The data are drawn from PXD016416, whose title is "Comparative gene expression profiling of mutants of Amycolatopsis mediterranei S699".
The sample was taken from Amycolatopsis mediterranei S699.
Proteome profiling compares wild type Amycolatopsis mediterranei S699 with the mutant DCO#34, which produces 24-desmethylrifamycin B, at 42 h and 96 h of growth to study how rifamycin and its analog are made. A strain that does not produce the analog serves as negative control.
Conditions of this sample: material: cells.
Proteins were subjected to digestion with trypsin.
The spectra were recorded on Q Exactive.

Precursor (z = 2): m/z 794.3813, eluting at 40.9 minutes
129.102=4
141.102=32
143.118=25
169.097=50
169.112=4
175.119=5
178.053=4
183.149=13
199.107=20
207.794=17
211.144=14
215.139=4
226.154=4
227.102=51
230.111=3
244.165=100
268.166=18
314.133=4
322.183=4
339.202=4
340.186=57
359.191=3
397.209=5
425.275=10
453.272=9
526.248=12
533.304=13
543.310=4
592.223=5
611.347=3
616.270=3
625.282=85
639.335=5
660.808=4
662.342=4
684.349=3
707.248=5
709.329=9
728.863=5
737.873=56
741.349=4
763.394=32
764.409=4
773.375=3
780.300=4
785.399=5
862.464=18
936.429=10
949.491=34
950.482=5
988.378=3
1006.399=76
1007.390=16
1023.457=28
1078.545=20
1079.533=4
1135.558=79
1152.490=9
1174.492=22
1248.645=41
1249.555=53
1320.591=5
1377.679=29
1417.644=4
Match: GIPAPESYDDLADPK 0.99
Mods: none | Theoretical neutral mass: 1586.7464 Da | Intensity explained: 33% | Backbone bonds with an ion: 10 of 14 | Source protein: Thiamine ABC transporter periplasmic protein (RAM_41315, A0A9R0P5P1) | Taxon: Amycolatopsis mediterranei | Neutral mass: 1586.748 Da
Explained peaks: 244.17 y2+ | 625.28 y11++ | 1249.56 y11+ | 1023.46 y9+ | 143.12 a2+ | 268.17 b3+ | 936.43 y8+ | 709.33 y13++ | 1152.49 y10+ | 592.22 internal-PESYD | 707.25 internal-PESYDD | 397.21 internal-LADP | 1320.59 y12+ | 543.31 y5+ | 660.81 y12++ | 226.15 y2-H2O+ | 1417.64 y13+ | 129.10 y1-H2O+ | 339.20 b4+ | 314.13 internal-PES | 616.27 y11-H2O++ | 359.19 y3+ | 773.38 y7+
Likely co-fragmented peptide: LPELGESVTEGTVTR/2 at m/z 794.41, with 175.12 y1+ | 211.14 b2+ | 340.19 b3+ | 453.27 b4+ | 533.30 y5+ | 639.34 b6+ | 662.34 y6+ | 763.39 y7+ | 862.46 y8+ | 949.49 y9+ | 1135.56 y11+ | 1248.65 y12+ | 1377.68 y13+